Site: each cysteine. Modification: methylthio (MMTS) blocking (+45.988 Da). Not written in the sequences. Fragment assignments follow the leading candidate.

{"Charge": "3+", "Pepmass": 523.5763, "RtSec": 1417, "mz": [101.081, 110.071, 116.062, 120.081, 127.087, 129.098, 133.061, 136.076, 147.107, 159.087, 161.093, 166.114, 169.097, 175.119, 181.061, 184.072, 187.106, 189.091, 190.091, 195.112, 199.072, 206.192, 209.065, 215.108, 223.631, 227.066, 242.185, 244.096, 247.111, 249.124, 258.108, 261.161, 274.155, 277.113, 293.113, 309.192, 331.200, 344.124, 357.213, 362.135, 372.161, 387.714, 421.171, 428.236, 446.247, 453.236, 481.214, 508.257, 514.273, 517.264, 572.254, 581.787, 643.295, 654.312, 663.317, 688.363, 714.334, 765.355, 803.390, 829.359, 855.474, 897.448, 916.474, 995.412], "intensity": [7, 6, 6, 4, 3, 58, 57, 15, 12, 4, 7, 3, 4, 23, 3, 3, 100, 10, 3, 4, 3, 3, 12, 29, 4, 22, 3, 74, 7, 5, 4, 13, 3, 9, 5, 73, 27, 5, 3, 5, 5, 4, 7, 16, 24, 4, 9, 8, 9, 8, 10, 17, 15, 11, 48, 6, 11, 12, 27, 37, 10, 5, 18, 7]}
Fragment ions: {"b_2": 244.096, "y_10^2": 663.317, "y_3": 446.247, "y_1": 175.119, "b_2-17": 227.066, "y_9^2": 581.787, "y_3-18": 428.236, "imm Y": 136.076, "y_10-18^2": 654.312, "y_8^2": 517.264, "y_8-18^2": 508.257, "internal QYE": 421.171, "y_7^2": 453.236, "y_6^2": 387.714, "y_2^2": 166.114}
Proposed peptides:
1. DQYEQMAEKN[Deamidated]RR	fairly confident
PTMs: deamidation on N10
Chemical formula: C63H101N21O24S
Precursor mass error: +1.4 ppm
Share of listed intensity explained: 29%
Bonds covered: 8 of 11
Residues whose order the peaks leave open: D1-Q2, A7-K9

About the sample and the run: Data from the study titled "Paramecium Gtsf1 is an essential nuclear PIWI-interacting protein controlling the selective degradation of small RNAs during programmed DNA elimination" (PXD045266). The sample originates from Paramecium triaurelia. Sample details: strain: 51; material: whole cells; time: about 1.5 h before onset of autogamy; extract: anti-FLAG immunoprecipitation. The digestion used trypsin. Acquisition instrument: LTQ Orbitrap Elite.